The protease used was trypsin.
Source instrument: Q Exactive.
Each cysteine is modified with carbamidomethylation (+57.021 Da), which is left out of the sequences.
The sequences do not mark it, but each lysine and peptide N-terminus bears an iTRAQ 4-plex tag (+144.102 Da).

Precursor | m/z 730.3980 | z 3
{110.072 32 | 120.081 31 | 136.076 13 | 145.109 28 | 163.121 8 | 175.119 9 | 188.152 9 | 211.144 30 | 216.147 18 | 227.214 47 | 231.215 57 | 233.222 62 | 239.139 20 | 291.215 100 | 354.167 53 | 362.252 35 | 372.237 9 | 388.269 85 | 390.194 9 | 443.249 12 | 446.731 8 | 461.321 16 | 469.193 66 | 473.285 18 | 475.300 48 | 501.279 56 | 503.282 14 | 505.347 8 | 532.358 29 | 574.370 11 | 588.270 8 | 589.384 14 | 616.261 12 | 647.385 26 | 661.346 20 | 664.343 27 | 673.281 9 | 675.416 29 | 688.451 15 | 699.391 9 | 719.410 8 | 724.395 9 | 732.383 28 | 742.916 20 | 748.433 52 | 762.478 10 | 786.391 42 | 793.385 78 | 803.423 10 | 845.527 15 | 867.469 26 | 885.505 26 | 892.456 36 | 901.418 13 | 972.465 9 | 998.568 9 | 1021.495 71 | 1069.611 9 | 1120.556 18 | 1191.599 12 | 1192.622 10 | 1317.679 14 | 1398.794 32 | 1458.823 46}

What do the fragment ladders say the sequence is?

Precursor m/z 730.3980 at 3+ works out to 2188.172 Da neutral mass.

y ions, from the C-terminus, starting at water plus a proton (19.018):
y1 291.215: +272.197 = K(+144.10)
y2 362.252: +71.037 = A
y3 461.321: +99.069 = V
y4 532.358: +71.037 = A
y5 647.385: +115.027 = D
y6 748.433: +101.048 = T
y8 998.568: +250.135 = a gap that may be H + L/I (this step gives no order)
y9 1069.611: +71.043 = A
What remains between the final y ion and the whole peptide (MH+)? 1119.57 = residues left unassigned

b ions, from the N-terminus, starting at a proton (1.007):
b1 216.147: +215.140 = A with the terminal +144.10
b? 372.237: +156.090 = a gap that may be R, or G + V (this step gives no order)
b? 501.279: +129.042 = E
b? 664.343: +163.064 = Y
b? 793.385: +129.042 = E
b? 892.456: +99.071 = V
b? 1021.495: +129.039 = E
b? 1120.556: +99.061 = V
b? 1191.599: +71.043 = A

Partial sequence: A(156.090 Da)EYEVEVA(250.135 Da)TDAVAK.

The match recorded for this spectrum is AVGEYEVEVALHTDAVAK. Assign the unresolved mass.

Gap 156.090 -> VG (156.090)
Gap 250.135 -> LH (250.143)
Whole peptide: calculated 2188.162 Da, measured 2188.172.

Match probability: 99%
Explained peaks:
Imm-H: 110.072
Imm-Y: 136.076
intact tag: 145.109
a1+: 188.152
b1+: 216.147
y1+: 291.215
y2+: 362.252
b3+: 372.237
y7++: 443.249
y3+: 461.321
a4+: 473.285
b4+: 501.279
y4+: 532.358
y5+: 647.385
b5+: 664.343
p-H2O+++: 724.395
y6+: 748.433
b6+: 793.385
b7+: 892.456
y8+: 998.568
b8+: 1021.495
y9+: 1069.611
b9+: 1120.556
b10+: 1191.599